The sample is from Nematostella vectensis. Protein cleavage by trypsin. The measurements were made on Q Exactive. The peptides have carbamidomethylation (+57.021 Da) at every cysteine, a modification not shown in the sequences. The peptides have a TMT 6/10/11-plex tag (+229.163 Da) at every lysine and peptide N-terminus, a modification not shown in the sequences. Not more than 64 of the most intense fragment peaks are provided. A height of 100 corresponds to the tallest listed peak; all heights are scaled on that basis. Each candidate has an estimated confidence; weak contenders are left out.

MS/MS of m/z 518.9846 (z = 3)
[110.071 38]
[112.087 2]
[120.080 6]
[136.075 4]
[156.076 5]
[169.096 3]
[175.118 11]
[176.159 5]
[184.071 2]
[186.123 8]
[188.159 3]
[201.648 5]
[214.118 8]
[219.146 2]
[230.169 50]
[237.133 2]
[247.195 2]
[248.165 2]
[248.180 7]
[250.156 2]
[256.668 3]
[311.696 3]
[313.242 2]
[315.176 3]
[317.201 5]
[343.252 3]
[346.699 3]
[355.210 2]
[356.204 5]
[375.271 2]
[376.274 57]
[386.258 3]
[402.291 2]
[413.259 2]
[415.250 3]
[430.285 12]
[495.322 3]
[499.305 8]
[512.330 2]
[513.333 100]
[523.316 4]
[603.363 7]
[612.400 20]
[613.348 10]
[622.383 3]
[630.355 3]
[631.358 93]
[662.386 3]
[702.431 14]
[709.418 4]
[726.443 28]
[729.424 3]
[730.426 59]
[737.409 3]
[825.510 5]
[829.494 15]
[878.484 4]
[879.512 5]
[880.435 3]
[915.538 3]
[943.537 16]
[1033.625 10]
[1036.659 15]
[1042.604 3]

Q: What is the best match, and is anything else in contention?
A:
1. SISNVVNVHK (prob. 99%)

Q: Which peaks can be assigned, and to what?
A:
110.071: immonium H
186.123: int NV-CO
214.118: int NV
230.169: whole tag
237.133: int VH
317.201: b1
355.210: y4-NH3++
376.274: y1
402.291: a2
413.259: y5++
430.285: b2
495.322: y2-H2O
499.305: b3-H2O
513.333: y2
603.363: a4
612.400: y3
613.348: b4-H2O
631.358: b4
702.431: a5
709.418: y4-NH3
726.443: y4
730.426: b5
825.510: y5
829.494: b6
915.538: a7
943.537: b7
1042.604: b8

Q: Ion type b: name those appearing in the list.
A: b1, b2, b4, b5, b6, b7 and b8.